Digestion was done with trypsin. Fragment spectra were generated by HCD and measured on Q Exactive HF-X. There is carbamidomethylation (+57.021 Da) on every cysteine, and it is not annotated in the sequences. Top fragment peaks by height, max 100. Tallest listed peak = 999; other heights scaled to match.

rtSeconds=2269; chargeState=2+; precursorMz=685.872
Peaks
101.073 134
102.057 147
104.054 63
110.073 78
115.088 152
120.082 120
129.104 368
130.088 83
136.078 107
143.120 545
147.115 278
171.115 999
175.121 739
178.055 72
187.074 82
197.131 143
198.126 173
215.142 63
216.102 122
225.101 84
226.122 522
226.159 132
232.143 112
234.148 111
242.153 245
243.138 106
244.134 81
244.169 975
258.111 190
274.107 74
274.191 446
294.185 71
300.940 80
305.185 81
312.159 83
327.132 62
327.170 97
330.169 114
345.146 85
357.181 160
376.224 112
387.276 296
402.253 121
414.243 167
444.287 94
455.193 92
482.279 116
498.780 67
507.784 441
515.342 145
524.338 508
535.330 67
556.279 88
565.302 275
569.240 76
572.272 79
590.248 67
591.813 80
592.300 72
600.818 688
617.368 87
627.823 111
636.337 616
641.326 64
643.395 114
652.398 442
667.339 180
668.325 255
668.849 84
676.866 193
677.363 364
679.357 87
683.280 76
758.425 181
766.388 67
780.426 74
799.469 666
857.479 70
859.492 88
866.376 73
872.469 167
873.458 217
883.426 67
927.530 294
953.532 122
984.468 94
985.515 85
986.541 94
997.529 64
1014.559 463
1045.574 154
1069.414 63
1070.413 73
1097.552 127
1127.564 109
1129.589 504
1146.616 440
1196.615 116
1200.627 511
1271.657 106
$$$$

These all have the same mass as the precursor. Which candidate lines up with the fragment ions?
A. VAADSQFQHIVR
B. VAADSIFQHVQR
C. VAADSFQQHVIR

Choice A, VAADSQFQHIVR. The counts of b and y ions that match are 22 for A, 15 for B and 18 for C.

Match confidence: high, 99%
Assigned peaks: immonium Q at 101.073; immonium H at 110.073; immonium F at 120.082; a(2) at 143.120; b(2) at 171.115; y(1) at 175.121; AD internal at 187.074; SQ internal at 216.102; b(3) at 242.153; AAD internal at 258.111; ADS internal at 274.107; y(2) at 274.191; AADS internal at 345.146; b(4) at 357.181; y(3) at 387.276; y(8)-H2O^2 at 498.780; y(8)^2 at 507.784; y(4) at 524.338; y(9)^2 at 565.302; b(6) at 572.272; y(10)-H2O^2 at 591.813; y(10)-NH3^2 at 592.300; y(10)^2 at 600.818; y(11)-NH3^2 at 627.823; y(11)^2 at 636.337; y(5) at 652.398; prec-H2O^2 at 676.866; prec-NH3^2 at 677.363; y(6) at 799.469; y(7) at 927.530; b(9) at 984.468; y(8)-NH3 at 997.529; y(8) at 1014.559; b(10) at 1097.552; y(9) at 1129.589; b(11) at 1196.615; y(10) at 1200.627; y(11) at 1271.657